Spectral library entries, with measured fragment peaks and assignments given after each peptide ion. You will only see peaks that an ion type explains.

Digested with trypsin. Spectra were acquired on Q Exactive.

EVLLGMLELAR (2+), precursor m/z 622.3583
86.097; 85 L/I immonium
102.056; 6 a1
104.053; 2 M immonium
158.092; 2 y1-NH3
171.113; 2 LG internal
175.119; 21 y1
185.165; 1 VL-CO internal
199.180; 17 LL-CO internal
201.123; 70 a2
211.108; 14 b2-H2O
213.160; 2 VL internal
227.175; 6 LL internal
229.118; 69 b2
243.134; 2 LE internal
246.156; 6 y2
284.197; 2 LLG internal
302.152; 2 LGM internal
324.191; 14 b3-H2O
342.203; 21 b3
356.217; 1 LEL internal
359.240; 10 y3
431.194; 4 GMLE internal
437.272; 2 b4-H2O
488.282; 14 y4
494.299; 5 b5-H2O
601.369; 17 y5
732.405; 14 y6
772.401; 2 y7-NH3
789.428; 100 y7
902.513; 44 y8
1015.597; 26 y9
Estimated confidence: very strong

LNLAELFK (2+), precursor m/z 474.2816
84.081; 4 K-NH3 immonium
86.097; 100 L/I immonium
120.081; 5 F immonium
129.102; 7 y1-H2O
130.086; 4 y1-NH3
147.113; 11 y1
173.092; 1 AE-CO internal
185.128; 6 LA internal
200.139; 7 a2
201.086; 3 AE internal
211.108; 10 b2-NH3
228.134; 26 b2
243.132; 1 EL internal
294.181; 14 y2
299.170; 1 NLA internal
314.171; 12 LAE internal
395.228; 1 b4-NH3
407.266; 7 y3
427.255; 2 LAEL internal
461.238; 2 AELF internal
518.297; 2 y4-H2O
524.271; 1 b5-NH3
536.310; 8 y4
607.348; 7 y5
Estimated confidence: very strong